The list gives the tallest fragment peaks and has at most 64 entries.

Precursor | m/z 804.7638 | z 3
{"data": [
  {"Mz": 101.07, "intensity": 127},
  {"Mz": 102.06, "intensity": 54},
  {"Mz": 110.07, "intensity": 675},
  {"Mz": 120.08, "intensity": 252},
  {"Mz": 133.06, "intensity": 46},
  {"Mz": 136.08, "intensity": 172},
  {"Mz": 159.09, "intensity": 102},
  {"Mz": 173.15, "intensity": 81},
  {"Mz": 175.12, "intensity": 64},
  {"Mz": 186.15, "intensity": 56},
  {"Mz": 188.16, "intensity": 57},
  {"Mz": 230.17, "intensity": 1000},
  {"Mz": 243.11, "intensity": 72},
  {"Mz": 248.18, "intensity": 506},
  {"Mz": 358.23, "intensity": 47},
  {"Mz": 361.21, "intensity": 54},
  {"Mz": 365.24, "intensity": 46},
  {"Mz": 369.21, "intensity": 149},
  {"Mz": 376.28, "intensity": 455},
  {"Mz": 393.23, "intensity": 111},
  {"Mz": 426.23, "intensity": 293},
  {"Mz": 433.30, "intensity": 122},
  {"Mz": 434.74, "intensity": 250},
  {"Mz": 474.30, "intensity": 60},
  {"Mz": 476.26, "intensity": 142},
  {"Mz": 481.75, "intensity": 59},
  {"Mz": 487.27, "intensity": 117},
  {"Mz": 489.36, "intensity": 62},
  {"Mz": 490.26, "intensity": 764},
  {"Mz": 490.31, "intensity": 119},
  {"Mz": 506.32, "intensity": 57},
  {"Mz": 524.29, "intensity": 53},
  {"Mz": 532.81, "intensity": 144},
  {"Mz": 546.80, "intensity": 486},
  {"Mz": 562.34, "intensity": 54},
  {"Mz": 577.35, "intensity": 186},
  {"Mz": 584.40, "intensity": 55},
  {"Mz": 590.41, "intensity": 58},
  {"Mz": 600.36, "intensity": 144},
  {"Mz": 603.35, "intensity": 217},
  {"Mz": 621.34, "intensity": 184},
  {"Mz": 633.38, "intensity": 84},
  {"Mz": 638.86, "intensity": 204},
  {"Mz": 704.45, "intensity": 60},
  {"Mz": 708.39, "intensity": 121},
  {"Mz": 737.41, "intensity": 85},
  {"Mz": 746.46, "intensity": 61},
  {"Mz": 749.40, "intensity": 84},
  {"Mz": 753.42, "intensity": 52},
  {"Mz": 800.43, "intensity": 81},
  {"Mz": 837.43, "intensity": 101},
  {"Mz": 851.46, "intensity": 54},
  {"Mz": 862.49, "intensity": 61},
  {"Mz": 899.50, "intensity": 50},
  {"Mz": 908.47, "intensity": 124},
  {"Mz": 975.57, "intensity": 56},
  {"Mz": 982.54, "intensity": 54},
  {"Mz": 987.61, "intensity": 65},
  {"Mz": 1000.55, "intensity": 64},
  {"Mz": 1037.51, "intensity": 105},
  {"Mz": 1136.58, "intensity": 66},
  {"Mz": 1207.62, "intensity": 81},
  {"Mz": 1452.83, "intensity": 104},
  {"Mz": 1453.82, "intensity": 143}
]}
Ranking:
1. [TMT6plex]-QELHNQLLAVEAEMSNK[TMT6plex], highly likely, 90%
Formula: C98[13C]8H176N26[15N]2O33S | Calculated monoisotopic mass: 2411.2884 Da | Explained intensity: 61% | Backbone bonds with an ion: 16 of 16 | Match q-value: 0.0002 | From protein: Kinectin 1 (KTN1, A0A669EL18) | Order taken from the database: none
Fragment ions:
101.07	immonium Q
102.06	immonium E
110.07	immonium H
230.17	tag ion
243.11	internal NQ
358.23	b1
369.21	b4 2+
376.28	y1
426.23	b5 2+
481.75	b6-NH3 2+
487.27	b2
490.26	b6 2+
490.31	y2
546.80	b7 2+
577.35	y3
600.36	b3
603.35	b8 2+
638.86	b9 2+
708.39	y4
737.41	b4
837.43	y5
851.46	b5
908.47	y6
1037.51	y7
1136.58	y8
1207.62	y9

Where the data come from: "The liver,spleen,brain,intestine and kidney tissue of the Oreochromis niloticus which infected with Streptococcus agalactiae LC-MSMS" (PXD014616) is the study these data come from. The sample originates from Oreochromis niloticus niloticus. Experimental condition: fraction: 10. Digestion protease: trypsin. Fragment spectra were generated by HCD and measured on Q Exactive.